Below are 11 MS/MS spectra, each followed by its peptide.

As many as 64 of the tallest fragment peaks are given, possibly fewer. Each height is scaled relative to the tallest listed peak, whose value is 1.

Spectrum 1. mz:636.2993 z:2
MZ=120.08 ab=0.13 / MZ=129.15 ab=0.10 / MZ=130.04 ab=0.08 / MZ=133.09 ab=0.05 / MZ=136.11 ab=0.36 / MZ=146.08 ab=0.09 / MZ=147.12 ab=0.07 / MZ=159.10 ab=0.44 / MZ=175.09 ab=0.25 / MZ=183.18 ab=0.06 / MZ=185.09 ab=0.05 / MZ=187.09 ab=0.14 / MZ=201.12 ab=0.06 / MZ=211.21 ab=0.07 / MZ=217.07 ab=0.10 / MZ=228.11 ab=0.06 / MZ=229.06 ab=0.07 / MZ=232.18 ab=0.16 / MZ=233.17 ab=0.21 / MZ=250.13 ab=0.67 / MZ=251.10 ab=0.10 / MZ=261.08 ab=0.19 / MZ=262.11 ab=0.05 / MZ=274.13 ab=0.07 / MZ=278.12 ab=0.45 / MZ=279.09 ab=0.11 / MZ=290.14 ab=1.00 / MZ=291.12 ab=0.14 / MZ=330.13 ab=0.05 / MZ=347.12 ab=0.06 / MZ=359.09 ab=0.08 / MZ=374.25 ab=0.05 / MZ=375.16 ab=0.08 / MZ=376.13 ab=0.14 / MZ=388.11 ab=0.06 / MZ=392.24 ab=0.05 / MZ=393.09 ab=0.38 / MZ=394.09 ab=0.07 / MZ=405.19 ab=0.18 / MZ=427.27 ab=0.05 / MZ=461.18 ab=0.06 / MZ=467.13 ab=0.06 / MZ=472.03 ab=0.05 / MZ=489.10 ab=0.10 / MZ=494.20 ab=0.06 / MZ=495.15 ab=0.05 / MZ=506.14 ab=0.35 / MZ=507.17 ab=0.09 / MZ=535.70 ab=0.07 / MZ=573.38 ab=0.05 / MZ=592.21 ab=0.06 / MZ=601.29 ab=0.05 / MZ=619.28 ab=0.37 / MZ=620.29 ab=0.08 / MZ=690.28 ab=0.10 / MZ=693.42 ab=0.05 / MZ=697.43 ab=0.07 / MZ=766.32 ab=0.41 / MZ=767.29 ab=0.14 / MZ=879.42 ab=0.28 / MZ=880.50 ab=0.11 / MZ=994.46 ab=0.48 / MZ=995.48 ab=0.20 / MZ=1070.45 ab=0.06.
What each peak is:
120.08  immonium F
136.11  immonium Y
175.09  y1
250.13  a2
261.08  b2-NH3
278.12  b2
290.14  y2
375.16  b3-H2O
376.13  b3-NH3
388.11  y3-NH3
393.09  b3
394.09  b3 isotope
405.19  y3
489.10  b4-NH3 or y4-NH3
506.14  y4
507.17  y4 isotope
601.29  y5-H2O
619.28  y5
620.29  y5 isotope
766.32  y6
767.29  y6 isotope
879.42  y7
880.50  y7 isotope
994.46  y8
995.48  y8 isotope
ID: NYDLFLTN(+0.98)DR
Chance of being right: 99%
Runners-up: none
Calculated monoisotopic mass: 1270.5830 Da

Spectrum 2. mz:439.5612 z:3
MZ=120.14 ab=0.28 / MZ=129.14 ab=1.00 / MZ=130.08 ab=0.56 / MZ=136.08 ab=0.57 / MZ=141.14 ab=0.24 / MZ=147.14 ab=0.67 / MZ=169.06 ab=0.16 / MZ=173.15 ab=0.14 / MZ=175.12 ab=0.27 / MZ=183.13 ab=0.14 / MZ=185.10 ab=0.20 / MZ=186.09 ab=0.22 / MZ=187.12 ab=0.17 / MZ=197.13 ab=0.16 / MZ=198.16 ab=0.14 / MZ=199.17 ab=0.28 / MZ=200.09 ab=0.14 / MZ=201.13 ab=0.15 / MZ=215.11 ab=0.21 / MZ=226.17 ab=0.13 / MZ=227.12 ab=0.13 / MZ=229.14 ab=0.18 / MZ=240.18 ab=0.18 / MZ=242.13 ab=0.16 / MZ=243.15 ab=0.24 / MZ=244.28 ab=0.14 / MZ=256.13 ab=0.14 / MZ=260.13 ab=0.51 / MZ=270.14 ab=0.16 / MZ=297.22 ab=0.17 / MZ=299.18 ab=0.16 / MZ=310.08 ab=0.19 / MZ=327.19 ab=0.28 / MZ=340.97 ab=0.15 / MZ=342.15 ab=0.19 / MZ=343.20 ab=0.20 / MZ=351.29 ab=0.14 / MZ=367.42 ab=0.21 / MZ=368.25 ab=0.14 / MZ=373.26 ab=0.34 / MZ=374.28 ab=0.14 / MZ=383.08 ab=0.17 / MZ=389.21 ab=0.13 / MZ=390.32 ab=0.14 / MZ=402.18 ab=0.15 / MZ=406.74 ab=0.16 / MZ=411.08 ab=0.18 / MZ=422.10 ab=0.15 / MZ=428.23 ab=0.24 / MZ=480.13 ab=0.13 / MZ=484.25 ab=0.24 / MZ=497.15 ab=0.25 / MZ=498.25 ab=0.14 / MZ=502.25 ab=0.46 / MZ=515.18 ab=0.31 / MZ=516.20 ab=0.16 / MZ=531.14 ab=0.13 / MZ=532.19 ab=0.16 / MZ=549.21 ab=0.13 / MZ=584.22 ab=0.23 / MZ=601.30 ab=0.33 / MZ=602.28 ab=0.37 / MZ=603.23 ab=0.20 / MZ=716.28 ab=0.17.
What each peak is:
129.14  y1-H2O
147.14  y1
226.17  b2-H2O
260.13  y2
373.26  b3
601.30  b5
602.28  y5
716.28  y6
ID: KN(+0.98)EDINIDNIK
Chance of being right: 95%
Runners-up: none
Calculated monoisotopic mass: 1315.6620 Da

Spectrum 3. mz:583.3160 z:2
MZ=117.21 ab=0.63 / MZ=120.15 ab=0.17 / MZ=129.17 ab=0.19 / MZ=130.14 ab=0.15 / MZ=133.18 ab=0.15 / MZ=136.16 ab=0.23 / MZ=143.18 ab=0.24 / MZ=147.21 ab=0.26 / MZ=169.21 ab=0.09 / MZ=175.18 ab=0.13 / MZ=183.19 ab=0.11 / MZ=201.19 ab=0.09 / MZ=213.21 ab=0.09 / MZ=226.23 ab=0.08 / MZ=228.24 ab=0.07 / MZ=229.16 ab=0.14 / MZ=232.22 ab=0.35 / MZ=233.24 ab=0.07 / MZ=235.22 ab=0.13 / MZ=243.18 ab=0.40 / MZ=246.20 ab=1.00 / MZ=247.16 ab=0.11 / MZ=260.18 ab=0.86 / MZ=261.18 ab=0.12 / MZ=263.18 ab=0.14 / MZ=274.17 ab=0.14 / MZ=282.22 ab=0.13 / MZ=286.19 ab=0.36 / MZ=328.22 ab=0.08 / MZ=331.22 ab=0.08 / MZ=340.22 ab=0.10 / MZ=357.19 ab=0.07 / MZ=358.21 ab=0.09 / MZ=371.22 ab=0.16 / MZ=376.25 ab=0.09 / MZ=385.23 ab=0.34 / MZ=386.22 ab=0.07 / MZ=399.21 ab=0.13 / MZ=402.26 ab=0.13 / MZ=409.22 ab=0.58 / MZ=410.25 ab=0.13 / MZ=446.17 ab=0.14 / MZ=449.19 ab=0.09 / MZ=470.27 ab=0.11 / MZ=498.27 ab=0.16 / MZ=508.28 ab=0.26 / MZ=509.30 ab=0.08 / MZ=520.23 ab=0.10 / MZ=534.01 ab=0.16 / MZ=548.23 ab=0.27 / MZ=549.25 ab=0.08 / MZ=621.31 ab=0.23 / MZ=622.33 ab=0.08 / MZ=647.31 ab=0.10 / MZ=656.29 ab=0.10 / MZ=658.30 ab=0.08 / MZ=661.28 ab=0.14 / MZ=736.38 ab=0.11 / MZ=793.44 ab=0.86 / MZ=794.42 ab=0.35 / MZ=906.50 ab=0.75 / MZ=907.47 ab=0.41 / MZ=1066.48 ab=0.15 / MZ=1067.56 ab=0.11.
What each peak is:
129.17  y1-H2O
136.16  immonium Y
147.21  y1
228.24  y2-H2O
229.16  y2-NH3
232.22  a2
246.20  y2
260.18  b2
402.26  a4
409.22  y3
410.25  y3 isotope
508.28  y4
509.30  y4 isotope
534.01  y9++
621.31  y5
622.33  y5 isotope
658.30  b6
736.38  y6
793.44  y7
794.42  y7 isotope
906.50  y8
907.47  y8 isotope
1066.48  y9
1067.56  y9 isotope
ID: VC(+57.02)LGDIVYVK
Chance of being right: 99%
Runners-up: none
Calculated monoisotopic mass: 1164.6213 Da

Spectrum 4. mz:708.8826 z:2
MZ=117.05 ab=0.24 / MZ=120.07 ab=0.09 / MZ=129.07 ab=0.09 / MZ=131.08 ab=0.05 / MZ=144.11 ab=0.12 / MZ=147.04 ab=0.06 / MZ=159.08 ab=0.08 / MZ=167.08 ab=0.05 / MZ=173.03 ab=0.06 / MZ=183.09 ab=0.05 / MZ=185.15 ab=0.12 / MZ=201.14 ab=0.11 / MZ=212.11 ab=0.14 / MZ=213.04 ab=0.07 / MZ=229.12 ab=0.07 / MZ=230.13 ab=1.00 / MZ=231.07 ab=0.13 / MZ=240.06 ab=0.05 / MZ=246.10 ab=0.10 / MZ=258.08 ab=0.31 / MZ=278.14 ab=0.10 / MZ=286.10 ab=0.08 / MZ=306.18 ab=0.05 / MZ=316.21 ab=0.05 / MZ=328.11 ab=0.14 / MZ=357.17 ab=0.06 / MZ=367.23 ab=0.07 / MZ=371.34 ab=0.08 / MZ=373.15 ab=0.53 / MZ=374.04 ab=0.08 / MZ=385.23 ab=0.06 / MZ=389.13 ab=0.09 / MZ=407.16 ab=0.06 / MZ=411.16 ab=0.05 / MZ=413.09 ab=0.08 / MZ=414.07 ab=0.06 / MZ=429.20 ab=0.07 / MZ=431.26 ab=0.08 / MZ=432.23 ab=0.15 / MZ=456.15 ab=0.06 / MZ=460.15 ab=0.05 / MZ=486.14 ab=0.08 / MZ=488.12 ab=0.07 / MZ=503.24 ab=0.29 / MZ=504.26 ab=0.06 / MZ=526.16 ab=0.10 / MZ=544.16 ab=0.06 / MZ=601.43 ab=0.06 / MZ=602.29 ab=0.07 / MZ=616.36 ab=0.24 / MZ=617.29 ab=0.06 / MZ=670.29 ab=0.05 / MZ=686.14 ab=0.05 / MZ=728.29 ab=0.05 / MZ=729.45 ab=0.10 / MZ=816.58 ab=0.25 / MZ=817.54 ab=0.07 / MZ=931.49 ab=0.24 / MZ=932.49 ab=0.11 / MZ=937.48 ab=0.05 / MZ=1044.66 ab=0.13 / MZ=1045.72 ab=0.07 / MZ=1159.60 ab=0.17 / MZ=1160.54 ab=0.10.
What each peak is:
129.07  y1-H2O
147.04  y1
230.13  a2
240.06  b2-H2O
258.08  b2
371.34  b3
389.13  y3
486.14  b4
503.24  y4
504.26  y4 isotope
616.36  y5
617.29  y5 isotope
670.29  b6-H2O
729.45  y6
816.58  y7
817.54  y7 isotope
931.49  y8
932.49  y8 isotope
1159.60  y10
1160.54  y10 isotope
ID: KEIDDSLINLQ(+0.98)K
Chance of being right: 95%
Runners-up: none
Calculated monoisotopic mass: 1415.7508 Da

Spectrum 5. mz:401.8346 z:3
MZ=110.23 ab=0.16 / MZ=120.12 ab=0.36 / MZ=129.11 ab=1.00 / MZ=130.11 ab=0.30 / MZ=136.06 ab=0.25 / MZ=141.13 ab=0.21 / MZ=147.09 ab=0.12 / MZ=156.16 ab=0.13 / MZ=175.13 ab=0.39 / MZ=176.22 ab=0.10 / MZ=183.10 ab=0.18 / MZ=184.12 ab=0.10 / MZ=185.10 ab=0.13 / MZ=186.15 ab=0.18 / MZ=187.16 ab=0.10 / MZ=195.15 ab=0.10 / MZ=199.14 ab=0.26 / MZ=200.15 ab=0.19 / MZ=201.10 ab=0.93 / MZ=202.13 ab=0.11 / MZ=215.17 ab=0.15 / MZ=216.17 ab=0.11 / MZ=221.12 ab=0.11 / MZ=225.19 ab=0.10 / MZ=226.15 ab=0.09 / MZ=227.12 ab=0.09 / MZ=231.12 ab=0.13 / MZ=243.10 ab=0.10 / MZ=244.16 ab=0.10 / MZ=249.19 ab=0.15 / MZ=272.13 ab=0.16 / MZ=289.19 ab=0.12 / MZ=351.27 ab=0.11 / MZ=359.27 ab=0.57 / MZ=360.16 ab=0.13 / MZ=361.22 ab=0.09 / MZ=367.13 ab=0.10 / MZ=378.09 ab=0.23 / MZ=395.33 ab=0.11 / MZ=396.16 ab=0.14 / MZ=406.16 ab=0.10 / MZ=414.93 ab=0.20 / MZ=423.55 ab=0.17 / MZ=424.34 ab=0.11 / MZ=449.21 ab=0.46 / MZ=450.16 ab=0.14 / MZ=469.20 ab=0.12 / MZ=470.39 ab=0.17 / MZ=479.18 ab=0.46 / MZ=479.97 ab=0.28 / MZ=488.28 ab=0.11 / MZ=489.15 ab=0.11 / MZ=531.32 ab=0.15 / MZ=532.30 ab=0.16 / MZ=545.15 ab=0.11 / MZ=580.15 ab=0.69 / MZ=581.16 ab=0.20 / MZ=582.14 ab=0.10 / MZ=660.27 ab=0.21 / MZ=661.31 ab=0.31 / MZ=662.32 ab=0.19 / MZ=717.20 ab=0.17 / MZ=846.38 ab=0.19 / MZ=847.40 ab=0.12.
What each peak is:
175.13  y1
201.10  a2
272.13  y2-NH3
289.19  y2
359.27  y5++
378.09  b6++
396.16  precursor-H2O+++
449.21  y3
450.16  y3 isotope
469.20  b4-H2O
488.28  y7++
580.15  y4
581.16  y4 isotope
717.20  y5
846.38  y6
847.40  y6 isotope
ID: DLEEHMC(+57.02)NR
Chance of being right: 99%
Runners-up: none
Calculated monoisotopic mass: 1202.4808 Da

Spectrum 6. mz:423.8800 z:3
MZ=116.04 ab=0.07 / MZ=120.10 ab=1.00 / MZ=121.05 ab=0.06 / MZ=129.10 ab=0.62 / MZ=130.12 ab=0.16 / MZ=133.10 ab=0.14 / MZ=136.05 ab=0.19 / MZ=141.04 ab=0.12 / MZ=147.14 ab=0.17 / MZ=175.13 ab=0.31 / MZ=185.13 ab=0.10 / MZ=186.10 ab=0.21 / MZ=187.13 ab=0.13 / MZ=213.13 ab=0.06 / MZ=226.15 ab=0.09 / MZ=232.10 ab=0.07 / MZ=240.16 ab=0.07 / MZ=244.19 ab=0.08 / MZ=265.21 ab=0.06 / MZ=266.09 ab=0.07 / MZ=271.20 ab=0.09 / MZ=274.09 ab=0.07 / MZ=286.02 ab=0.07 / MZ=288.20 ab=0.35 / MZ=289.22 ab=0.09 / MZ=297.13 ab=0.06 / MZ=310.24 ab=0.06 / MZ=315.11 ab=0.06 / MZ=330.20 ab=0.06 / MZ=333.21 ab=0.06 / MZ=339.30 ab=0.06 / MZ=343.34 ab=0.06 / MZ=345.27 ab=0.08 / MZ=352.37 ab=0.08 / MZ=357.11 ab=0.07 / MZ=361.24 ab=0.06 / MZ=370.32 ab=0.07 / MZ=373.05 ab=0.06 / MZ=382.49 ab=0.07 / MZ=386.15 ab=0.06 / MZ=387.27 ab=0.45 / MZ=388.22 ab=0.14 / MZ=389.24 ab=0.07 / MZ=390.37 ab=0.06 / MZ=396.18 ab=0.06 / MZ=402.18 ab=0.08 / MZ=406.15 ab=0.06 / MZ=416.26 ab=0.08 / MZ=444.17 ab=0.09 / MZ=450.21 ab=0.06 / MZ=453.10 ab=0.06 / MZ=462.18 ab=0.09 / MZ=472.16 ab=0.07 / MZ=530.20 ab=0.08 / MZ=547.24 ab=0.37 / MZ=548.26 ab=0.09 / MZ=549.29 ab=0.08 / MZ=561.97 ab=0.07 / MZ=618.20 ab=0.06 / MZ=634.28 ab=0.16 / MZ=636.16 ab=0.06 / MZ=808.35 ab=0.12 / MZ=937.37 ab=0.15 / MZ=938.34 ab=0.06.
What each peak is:
120.10  immonium F
175.13  y1
271.20  y2-NH3
274.09  y4++
288.20  y2
315.11  b3-H2O
333.21  b3
361.24  y6++
387.27  y3
388.22  y3 isotope
444.17  b4-H2O
462.18  b4
530.20  y4-NH3
547.24  y4
561.97  y10++
618.20  b6-H2O
634.28  y5
636.16  b6
808.35  y7
937.37  y8
938.34  y8 isotope
ID: FGKESSSC(+57.02)VIR
Chance of being right: 99%
Runners-up: none
Calculated monoisotopic mass: 1268.6183 Da

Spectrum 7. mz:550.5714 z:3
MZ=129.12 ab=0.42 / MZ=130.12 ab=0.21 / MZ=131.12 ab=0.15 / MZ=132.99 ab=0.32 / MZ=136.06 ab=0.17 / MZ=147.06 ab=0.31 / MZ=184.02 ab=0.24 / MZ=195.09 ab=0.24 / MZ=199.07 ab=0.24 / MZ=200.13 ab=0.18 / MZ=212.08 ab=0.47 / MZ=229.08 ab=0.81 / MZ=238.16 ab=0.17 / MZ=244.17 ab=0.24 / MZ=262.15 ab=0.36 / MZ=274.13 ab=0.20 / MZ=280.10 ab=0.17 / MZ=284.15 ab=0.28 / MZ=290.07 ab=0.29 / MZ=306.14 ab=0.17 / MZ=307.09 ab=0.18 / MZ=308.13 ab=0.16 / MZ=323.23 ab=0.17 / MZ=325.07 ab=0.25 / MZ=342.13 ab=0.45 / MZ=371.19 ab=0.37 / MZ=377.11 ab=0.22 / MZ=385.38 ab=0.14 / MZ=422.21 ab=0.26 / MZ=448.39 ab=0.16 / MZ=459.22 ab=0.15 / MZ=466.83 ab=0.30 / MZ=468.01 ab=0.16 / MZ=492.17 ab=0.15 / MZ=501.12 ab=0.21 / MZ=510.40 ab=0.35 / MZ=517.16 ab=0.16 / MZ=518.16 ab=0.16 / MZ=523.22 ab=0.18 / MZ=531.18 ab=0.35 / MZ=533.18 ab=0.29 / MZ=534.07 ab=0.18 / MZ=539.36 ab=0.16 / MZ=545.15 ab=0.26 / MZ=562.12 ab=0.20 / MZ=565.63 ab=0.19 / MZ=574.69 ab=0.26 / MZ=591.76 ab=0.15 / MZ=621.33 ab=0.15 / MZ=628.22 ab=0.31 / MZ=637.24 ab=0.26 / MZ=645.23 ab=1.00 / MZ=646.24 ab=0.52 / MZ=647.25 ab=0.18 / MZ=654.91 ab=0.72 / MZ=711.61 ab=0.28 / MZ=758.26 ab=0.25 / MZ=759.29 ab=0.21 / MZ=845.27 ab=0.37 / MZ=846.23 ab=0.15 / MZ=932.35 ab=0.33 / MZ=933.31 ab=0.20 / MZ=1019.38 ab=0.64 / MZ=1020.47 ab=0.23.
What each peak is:
129.12  y1-H2O
147.06  y1
229.08  b2
284.15  y2
323.23  y5++
325.07  b3-NH3
342.13  b3
371.19  y3
466.83  y8++
510.40  y9++
531.18  y4
574.69  y10++
628.22  y5-NH3
645.23  y5
646.24  y5 isotope
654.91  y11++
711.61  y12++
758.26  y6
845.27  y7
846.23  y7 isotope
932.35  y8
933.31  y8 isotope
1019.38  y9
1020.47  y9 isotope
ID: NNLC(+57.02)ESSSINC(+57.02)SHK
Chance of being right: 99%
Runners-up: none
Calculated monoisotopic mass: 1648.6934 Da

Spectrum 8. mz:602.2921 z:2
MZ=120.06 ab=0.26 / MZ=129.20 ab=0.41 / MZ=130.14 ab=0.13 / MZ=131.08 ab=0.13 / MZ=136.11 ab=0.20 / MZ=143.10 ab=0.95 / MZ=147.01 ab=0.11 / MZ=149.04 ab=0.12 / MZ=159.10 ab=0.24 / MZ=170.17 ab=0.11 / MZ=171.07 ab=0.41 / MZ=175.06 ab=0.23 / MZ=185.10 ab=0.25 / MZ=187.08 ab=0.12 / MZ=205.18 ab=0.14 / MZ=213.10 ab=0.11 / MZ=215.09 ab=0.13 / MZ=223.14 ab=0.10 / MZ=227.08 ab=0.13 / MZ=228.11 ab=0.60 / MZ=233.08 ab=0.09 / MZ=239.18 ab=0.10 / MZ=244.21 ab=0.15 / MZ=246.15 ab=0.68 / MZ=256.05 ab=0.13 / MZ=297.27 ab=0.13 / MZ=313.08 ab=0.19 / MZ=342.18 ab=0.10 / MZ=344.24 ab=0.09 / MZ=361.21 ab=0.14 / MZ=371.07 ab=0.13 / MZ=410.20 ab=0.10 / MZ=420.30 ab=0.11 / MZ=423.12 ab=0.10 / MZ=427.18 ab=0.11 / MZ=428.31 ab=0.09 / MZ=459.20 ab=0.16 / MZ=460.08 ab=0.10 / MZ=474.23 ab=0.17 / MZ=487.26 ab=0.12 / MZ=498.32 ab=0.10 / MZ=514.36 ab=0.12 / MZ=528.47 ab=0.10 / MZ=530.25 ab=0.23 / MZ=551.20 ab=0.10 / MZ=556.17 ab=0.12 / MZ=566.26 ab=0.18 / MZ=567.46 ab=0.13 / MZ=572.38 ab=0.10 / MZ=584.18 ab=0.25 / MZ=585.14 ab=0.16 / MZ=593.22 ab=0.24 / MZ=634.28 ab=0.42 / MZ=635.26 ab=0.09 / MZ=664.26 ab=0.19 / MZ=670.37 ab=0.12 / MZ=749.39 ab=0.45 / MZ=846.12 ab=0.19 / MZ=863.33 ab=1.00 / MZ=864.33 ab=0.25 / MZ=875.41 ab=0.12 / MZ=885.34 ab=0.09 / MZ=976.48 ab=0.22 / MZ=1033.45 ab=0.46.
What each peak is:
143.10  a2
171.07  b2
175.06  y1
228.11  b3
246.15  y2
361.21  y3
474.23  y4
593.22  precursor-H2O++
634.28  y5
635.26  y5 isotope
749.39  y6
863.33  y7
864.33  y7 isotope
976.48  y8
1033.45  y9
ID: GLGLNDC(+57.02)LDAR
Chance of being right: 99%
Runners-up: none
Calculated monoisotopic mass: 1202.5714 Da

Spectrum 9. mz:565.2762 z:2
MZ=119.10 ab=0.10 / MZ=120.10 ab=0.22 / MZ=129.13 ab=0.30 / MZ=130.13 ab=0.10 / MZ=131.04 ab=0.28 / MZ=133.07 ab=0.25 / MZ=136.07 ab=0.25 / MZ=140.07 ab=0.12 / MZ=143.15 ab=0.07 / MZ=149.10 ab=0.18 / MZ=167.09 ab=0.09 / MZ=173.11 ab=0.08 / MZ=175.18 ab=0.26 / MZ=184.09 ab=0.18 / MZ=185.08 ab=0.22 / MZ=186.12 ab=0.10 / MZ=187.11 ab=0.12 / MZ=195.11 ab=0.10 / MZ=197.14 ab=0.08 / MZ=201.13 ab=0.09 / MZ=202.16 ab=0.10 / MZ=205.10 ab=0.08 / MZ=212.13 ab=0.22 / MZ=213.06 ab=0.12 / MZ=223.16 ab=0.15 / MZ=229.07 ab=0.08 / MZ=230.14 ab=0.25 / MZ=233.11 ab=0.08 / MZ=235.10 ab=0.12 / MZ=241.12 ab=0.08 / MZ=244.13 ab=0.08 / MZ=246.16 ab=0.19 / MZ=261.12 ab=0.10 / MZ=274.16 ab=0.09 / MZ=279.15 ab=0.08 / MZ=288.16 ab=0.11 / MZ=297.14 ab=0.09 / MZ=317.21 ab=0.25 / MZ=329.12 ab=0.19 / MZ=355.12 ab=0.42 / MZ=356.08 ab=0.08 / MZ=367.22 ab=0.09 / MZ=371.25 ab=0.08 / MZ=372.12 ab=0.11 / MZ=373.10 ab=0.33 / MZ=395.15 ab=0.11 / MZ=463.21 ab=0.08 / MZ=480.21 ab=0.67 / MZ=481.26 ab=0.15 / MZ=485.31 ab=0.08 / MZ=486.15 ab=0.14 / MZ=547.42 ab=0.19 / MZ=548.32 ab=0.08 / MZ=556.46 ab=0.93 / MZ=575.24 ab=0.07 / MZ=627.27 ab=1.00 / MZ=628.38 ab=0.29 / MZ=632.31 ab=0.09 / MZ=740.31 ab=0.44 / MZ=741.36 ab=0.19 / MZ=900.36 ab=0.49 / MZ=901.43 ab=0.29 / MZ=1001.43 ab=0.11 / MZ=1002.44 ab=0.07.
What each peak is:
120.10  immonium F
136.07  immonium Y
175.18  y1
202.16  a2
212.13  b2-H2O
229.07  y2-NH3
230.14  b2
241.12  y4++
246.16  y2
317.21  y3
372.12  b3-H2O
373.10  b3-NH3
463.21  y4-NH3
480.21  y4
481.26  y4 isotope
485.31  b4-H2O
486.15  b4-NH3
556.46  precursor-H2O++
627.27  y5
628.38  y5 isotope
632.31  b5-H2O
740.31  y6
741.36  y6 isotope
900.36  y7
901.43  y7 isotope
1001.43  y8
1002.44  y8 isotope
ID: QTC(+57.02)LFYAAR
Chance of being right: 99%
Runners-up: none
Calculated monoisotopic mass: 1128.5386 Da

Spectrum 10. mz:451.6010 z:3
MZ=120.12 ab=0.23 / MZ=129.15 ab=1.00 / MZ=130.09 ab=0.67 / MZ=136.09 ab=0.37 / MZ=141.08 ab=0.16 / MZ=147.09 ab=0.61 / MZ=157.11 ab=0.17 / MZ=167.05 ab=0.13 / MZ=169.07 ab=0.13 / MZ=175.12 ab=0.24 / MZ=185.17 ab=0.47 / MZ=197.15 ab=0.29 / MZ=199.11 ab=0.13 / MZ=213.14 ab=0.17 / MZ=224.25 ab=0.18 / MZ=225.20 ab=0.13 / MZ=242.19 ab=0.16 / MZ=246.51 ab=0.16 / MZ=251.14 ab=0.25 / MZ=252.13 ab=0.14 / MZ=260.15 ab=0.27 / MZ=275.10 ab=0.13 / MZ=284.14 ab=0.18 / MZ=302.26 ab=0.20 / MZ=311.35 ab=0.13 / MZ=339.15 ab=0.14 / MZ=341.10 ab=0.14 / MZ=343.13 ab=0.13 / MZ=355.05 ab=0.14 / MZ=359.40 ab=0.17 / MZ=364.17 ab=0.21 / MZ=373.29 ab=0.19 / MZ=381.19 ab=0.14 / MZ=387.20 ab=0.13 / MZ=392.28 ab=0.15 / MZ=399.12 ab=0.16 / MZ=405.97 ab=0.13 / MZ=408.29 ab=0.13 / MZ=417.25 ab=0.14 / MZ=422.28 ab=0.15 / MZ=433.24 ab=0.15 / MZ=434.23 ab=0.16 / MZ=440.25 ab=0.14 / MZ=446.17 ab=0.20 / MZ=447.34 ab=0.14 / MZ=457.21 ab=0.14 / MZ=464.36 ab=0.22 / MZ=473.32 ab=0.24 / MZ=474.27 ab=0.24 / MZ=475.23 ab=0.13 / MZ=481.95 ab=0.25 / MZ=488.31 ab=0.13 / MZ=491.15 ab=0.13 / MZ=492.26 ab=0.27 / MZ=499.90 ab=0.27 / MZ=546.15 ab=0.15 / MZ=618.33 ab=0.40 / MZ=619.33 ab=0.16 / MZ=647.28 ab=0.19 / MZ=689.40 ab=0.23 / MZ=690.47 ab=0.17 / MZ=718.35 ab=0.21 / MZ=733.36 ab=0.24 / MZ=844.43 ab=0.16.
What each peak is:
129.15  y1-H2O
147.09  y1
242.19  b2 or y2-H2O
260.15  y2
373.29  y3
440.25  b8++
492.26  b4
499.90  y9++
618.33  y6
619.33  y6 isotope
733.36  y7
ID: KLLHQN(+0.98)GSTLIK
Chance of being right: 98%
Runners-up: none
Calculated monoisotopic mass: 1351.7824 Da

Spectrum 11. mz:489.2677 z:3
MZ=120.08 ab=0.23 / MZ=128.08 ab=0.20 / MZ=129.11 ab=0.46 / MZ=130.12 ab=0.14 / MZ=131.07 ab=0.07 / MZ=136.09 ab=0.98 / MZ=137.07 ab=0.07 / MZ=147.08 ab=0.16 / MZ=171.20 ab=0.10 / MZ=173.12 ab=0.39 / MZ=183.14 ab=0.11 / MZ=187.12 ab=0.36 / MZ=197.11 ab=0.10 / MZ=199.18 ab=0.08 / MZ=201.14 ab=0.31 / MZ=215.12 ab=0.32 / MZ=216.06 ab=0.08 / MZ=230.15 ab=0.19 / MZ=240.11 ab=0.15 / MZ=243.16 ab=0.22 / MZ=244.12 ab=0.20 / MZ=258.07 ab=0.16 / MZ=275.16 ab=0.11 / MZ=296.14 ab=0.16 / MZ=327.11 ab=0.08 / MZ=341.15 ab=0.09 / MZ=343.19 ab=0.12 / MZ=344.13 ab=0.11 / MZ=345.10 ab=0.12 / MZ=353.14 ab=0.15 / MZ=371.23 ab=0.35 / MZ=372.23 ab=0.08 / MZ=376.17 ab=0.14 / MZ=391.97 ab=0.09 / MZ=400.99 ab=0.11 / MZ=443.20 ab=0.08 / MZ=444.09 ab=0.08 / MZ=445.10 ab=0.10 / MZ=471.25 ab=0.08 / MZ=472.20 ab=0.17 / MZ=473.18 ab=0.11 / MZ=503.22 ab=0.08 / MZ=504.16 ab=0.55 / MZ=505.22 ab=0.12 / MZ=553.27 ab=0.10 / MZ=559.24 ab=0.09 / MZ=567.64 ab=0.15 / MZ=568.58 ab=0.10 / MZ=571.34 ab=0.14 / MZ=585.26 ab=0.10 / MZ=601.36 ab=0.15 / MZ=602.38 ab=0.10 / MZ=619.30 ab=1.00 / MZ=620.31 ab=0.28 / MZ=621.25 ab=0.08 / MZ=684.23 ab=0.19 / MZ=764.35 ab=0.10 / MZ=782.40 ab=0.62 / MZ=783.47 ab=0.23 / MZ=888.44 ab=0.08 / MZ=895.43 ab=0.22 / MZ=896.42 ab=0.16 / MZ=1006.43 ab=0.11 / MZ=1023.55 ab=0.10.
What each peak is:
129.11  y1-H2O
136.09  immonium Y
147.08  y1
173.12  a2
183.14  b2-H2O
201.14  b2
275.16  y2
296.14  b3-H2O
343.19  b6++
376.17  y3
391.97  y7++
443.20  b4
503.22  y9-H2O++
504.16  y5
505.22  y5 isotope
553.27  b5-H2O
571.34  b5
619.30  y6
620.31  y6 isotope
684.23  b6 or y12++
764.35  y7-H2O
782.40  y7
783.47  y7 isotope
895.43  y8
896.42  y8 isotope
1023.55  y9
ID: VTLEQLYN(+0.98)GATKK
Chance of being right: 99%
Runners-up: none
Calculated monoisotopic mass: 1464.7824 Da

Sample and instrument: Derived from Plasmodium berghei anka. Fragments were measured at unit resolution, so match them within 0.5 m/z.